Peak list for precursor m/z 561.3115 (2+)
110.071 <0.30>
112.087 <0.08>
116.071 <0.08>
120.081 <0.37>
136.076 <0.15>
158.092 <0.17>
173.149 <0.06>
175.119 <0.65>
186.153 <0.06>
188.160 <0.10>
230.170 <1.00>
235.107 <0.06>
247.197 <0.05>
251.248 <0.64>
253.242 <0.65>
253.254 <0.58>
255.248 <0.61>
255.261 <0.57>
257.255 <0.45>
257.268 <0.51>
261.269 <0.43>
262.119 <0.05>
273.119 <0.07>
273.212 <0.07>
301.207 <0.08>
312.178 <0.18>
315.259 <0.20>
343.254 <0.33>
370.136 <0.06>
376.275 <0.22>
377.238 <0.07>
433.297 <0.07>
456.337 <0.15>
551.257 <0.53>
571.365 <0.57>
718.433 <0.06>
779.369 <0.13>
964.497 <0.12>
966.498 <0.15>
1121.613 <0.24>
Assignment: [+229.1629]-LLDFNDR
Estimated confidence: 95%
PTMs: a TMT 6/10/11-plex tag on the N-terminus; Elemental formula: C47[13C]4H81N12[15N]O15; Explained intensity: 42%; Bonds covered: 5 of 6; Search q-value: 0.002; Order not fixed by the main ion series: N5-D6
Annotation: 230.170 is intact tag; 175.119 is y1; 571.365 is b3; 551.257 is y4; 120.081 is immonium F; 343.254 is b1; 1121.613 is p; 315.259 is a1; 158.092 is y1-NH3; 456.337 is b2; 779.369 is y6; 112.087 is immonium R-NH3; 273.119 is y2-NH3; 718.433 is b4

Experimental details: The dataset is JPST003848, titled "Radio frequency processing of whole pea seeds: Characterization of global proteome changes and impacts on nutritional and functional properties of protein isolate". Material from Lathyrus oleraceus subsp. oleraceus was analysed. Conditions of this sample: material: seed protein isolate. Enzyme used for proteolysis: trypsin. Spectra were acquired on Q Exactive.